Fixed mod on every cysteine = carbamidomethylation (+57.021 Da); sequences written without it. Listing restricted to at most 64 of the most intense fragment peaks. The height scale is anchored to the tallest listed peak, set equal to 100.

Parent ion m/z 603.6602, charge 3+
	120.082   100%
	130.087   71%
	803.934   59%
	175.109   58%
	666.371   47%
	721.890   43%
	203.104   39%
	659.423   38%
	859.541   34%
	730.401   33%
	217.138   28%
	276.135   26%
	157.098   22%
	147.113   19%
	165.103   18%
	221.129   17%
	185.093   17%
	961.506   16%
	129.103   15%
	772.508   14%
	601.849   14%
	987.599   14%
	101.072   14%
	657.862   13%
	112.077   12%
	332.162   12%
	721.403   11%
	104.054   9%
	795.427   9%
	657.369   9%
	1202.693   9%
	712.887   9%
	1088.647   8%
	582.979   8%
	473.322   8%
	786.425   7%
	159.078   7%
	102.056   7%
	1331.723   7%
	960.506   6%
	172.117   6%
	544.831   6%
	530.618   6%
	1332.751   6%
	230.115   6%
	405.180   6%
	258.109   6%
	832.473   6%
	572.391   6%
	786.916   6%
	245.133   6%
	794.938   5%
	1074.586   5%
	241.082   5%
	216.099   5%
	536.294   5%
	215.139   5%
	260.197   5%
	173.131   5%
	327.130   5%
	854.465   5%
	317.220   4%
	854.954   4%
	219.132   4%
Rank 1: TTFQENTQSISVRGIK 99%
Molecular formula: C77H129N23O27
Explained intensity: 76%
Cleavages seen: 15 of 15
Source protein: Structural maintenance of chromosomes flexible hinge domain-containing protein 1 (SMCHD1, A6NHR9)
Protein positions: 1208-1223
Species: Homo sapiens
Precursor neutral mass: 1807.959 Da
Stretches of unproven order: none
Peak identities:
101.072 → Q immonium
102.056 → E immonium
120.082 → F immonium
129.103 → y1-H2O
130.087 → y1-NH3
147.113 → y1
175.109 → a2
185.093 → b2-H2O
203.104 → b2
216.099 → int NT
230.115 → int TQ
258.109 → int QE
260.197 → y2
276.135 → int FQ
317.220 → y3
332.162 → b3-H2O
405.180 → int FQE
473.322 → y4
536.294 → y14^3
544.831 → y10^2
572.391 → y5
601.849 → y11^2
657.369 → y12-H2O^2
657.862 → y12-NH3^2
659.423 → y6
666.371 → y12^2
721.890 → y13-NH3^2
730.401 → y13^2
772.508 → y7
795.427 → y14-NH3^2
803.934 → y14^2
854.465 → y15^2
859.541 → y8
987.599 → y9
1088.647 → y10
1202.693 → y11
1331.723 → y12

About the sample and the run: The sample was sourced from Homo sapiens. Sample conditions: method: Q Exactive, LC-MS/MS. Digestion of the proteins employed trypsin. MS2 fragmentation method: HCD.